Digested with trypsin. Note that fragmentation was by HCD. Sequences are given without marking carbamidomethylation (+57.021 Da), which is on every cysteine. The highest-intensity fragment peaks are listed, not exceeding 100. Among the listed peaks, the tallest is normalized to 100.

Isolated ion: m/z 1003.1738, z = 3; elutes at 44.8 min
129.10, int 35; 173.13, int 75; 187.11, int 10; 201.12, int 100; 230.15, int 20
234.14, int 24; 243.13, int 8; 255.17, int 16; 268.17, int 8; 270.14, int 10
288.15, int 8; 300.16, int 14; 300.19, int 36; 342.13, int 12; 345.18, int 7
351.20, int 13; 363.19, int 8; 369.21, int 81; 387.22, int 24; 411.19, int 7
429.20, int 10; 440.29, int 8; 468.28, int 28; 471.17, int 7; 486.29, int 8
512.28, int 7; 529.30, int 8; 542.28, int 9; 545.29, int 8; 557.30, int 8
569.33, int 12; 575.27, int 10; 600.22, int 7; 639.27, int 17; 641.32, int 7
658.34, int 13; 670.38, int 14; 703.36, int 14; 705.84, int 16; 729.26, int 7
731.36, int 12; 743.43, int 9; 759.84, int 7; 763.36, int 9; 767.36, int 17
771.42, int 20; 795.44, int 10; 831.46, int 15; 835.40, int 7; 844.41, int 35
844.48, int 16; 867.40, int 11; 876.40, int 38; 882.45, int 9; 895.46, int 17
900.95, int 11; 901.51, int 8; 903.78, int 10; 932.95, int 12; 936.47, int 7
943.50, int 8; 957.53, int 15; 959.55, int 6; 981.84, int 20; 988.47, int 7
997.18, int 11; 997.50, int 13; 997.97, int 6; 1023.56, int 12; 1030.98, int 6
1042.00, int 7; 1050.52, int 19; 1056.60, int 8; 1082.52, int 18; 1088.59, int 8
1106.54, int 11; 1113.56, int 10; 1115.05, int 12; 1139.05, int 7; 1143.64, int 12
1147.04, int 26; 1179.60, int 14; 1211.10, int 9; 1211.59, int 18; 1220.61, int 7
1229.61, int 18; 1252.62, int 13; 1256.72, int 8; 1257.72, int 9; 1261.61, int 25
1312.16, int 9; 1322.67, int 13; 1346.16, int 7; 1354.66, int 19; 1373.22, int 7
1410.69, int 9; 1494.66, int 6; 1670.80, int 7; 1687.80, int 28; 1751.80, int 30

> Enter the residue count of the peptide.
26 residues in total.

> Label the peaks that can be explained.
234.14 y2 +SK, 363.19 y3 +E, 639.27 y5 +M[+15.9949]E, 767.36 y6 +K, 895.46 y7 +K, 1023.56 y8 +K, 512.28 y8 2+, 641.32 y10 2+ +EE, 1410.69 y11 +E, 705.84 y11 2+, 763.36 y12 2+ +D, 1751.80 y14 +PE, 876.40 y14 2+, 932.95 y15 2+ +L, 1082.52 y18 2+ +GLE, 1147.04 y19 2+ +E, 1211.10 y20 2+ +K, 1261.61 y21 2+ +T, 1354.66 y23 2+ +SV, 936.47 y24 3+ +V, 201.12 b2 +SL, 300.19 b3 +V, 387.22 b4 +S, 486.29 b5 +V, 844.48 b8 +TKE, 901.51 b9 +G, 1143.64 b11 +LE, 1256.72 b12 +L, 129.10 y1-H2O, 345.18 y3-H2O, 575.27 y5-CH4SO, 703.36 y6-CH4SO, 831.46 y7-CH4SO, 959.55 y8-CH4SO, 1088.59 y9-CH4SO, 731.36 y12-CH4SO 2+, 1687.80 y14-CH4SO, 844.41 y14-CH4SO 2+, 867.40 y14-H2O 2+, 900.95 y15-CH4SO 2+, 988.47 y16-H2O 2+, 1050.52 y18-CH4SO 2+, 1229.61 y21-CH4SO 2+, 1252.62 y21-H2O 2+, 1322.67 y23-CH4SO 2+, 1346.16 y23-NH3 2+, 369.21 b4-H2O, 468.28 b5-H2O, 569.33 b6-H2O, 173.13 a2, 981.84 p-CH4SO 3+, 997.18 p-H2O 3+, 997.50 p-NH3 3+, 187.11 VS internal, 230.15 TK internal, 243.13 LE internal, 270.14 SVT-H2O internal, 288.15 SVT internal, 300.16 EGL internal, 342.13 PED internal, 429.20 EGLE internal, 471.17 PEDE internal, 600.22 PEDEE internal, 729.26 PEDEEE internal, 1211.59 y20 2+ isotope, 1257.72 b12 isotope

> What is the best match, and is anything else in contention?
1. SLVSVTKEGLELPEDEEEKKKM[+15.9949]EESK | near certain, 99%